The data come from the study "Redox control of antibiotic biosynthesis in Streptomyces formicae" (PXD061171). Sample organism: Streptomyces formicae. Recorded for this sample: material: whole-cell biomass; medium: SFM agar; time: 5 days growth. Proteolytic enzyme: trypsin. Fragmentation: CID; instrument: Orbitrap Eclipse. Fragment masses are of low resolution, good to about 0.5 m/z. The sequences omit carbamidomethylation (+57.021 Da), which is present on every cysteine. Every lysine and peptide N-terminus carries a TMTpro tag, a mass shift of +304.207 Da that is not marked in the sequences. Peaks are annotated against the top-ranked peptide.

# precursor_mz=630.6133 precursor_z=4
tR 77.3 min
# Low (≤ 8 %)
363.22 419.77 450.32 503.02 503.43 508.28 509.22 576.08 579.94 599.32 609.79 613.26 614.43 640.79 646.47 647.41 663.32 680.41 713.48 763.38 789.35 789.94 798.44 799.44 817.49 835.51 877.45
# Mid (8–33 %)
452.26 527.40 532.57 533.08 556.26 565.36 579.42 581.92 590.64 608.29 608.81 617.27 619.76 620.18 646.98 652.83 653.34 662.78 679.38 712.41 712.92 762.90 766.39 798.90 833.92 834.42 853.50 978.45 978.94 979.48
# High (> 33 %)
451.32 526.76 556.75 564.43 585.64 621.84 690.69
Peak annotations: y1 = 451.32; y1 isotope = 452.26; y2 = 564.43; y2 isotope = 565.36; b3-H2O = 608.29; b10++ = 662.78; y3 = 679.38; y3 isotope = 680.41; b11++ = 712.41; b12++ = 762.90; y4 = 766.39; b13++ = 798.90; b14++ = 834.42; y5 = 853.50; b15++ = 877.45; b17++ = 978.94
Proposed peptide: HALVLSNDGLVTAASSDLK 99%
Molecular formula: C98[13C]14H189N25[15N]4O35 | Precursor error: -0.4 ppm | Intensity explained: 34% | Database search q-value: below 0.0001 | From protein: Roadblock/LAMTOR2 domain-containing protein (KY5_0534c, A0A291Q1T4) | Residues: 23-41 | Taxon: Streptomyces formicae